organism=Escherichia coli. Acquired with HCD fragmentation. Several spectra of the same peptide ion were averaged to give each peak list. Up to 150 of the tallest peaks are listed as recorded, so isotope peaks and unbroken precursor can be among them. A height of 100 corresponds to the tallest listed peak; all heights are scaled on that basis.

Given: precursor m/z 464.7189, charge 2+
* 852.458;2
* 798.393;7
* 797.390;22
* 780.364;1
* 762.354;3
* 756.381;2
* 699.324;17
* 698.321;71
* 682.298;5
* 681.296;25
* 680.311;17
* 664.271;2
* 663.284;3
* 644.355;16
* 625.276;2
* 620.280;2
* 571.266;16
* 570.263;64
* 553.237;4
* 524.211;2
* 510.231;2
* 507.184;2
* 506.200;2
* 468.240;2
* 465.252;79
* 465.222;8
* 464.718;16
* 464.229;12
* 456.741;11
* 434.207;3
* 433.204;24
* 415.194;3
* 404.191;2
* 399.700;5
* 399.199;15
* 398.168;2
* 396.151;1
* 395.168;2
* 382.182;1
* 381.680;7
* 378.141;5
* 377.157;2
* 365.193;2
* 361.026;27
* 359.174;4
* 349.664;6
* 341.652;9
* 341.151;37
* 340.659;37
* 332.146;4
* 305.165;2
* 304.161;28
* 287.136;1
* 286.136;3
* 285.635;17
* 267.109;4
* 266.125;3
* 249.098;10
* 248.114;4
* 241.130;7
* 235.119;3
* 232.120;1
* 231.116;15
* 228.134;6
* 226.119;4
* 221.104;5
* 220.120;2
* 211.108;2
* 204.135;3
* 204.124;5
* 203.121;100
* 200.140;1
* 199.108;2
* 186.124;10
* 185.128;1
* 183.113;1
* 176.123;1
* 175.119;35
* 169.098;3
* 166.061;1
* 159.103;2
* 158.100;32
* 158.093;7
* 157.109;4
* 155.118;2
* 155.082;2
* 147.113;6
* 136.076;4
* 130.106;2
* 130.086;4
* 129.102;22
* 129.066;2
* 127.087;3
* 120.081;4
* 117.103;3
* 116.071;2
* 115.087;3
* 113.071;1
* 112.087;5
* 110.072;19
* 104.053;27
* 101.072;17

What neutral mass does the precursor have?
927.423 Da, the result of (m/z minus 1.00728) times 2.

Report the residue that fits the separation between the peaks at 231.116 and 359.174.
Between the peaks lies a gap of 128.058, matching glutamine (Q), for which the residue mass is 128.059.

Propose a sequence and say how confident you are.
MVQHEER (high, 99%)

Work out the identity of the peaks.
y1 at 175.119, y2 at 304.161, y3 at 433.204, y4 at 570.263, y4^2 at 285.635, y5 at 698.321, y5^2 at 349.664, y6 at 797.390, y6^2 at 399.199, b2 at 231.116, b3 at 359.174, b5 at 625.276, y1-18 at 157.109, y1-17 at 158.093, y2-17 at 287.136, y3-18 at 415.194, y4-17 at 553.237, y5-18 at 680.311, y5-17 at 681.296, y5-18^2 at 340.659, y6-17 at 780.364, a2 at 203.121, prec^2 at 464.718, VQ-28 internal at 200.140, VQ internal at 228.134, HE-18 internal at 249.098, QH internal at 266.125, HE internal at 267.109, VQH internal at 365.193, QHE-18 internal at 377.157, HEE-18 internal at 378.141, QHE internal at 395.168, HEE internal at 396.151, QHEE internal at 524.211, imm. Q at 101.072, imm. M at 104.053, imm. H at 110.072, imm. R-17 at 112.087, y1 M+1 at 176.123, a2 M+1 at 204.124, b2 M+1 at 232.120, y4^2 M+1 at 286.136, y2 M+1 at 305.165, y6^2 M+1 at 399.700, y3 M+1 at 434.207, prec^2 M+1 at 465.222, y4 M+1 at 571.266, y5-17 M+1 at 682.298, y5 M+1 at 699.324, y6 M+1 at 798.393